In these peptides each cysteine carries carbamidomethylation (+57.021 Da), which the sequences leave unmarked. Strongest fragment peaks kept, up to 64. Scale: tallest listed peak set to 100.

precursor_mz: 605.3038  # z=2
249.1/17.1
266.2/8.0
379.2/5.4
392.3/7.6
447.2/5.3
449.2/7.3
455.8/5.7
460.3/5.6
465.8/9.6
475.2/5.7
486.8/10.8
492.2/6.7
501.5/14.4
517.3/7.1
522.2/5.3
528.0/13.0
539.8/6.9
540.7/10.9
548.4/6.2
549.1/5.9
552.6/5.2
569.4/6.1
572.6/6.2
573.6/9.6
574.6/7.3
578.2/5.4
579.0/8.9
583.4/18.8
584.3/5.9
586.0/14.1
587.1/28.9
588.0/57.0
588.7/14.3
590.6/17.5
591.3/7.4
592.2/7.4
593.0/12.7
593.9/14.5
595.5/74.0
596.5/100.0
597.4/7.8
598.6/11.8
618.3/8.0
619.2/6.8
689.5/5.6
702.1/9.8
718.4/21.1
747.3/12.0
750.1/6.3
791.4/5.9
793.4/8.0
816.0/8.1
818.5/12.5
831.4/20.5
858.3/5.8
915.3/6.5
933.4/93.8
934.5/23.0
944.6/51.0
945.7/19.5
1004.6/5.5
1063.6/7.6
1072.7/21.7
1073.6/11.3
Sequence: LYDETQEIAK
Match confidence: 0.99
Calculated monoisotopic mass: 1208.5925 Da
Error: +0.5 ppm
Bond coverage: 6 of 9
Organism: Ceratopteris richardii
Measured neutral mass: 1208.593 Da
Cleavage: one end was not made by the enzyme
Residues whose order the peaks leave open: L1-Y2, E7-A9
Explained peaks: y4 460.3 | y5 588.0 | y6 689.5 | y7 818.5 | y8 933.4 | b3 392.3 | b9 1063.6 | a2 249.1 | p-H2O^2 596.5 | y8 M+1 934.5

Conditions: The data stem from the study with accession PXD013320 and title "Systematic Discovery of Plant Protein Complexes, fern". Source organism: Ceratopteris richardii. Protein cleavage by trypsin. MS used: Orbitrap Fusion. Fragment m/z values are accurate only to about 0.5.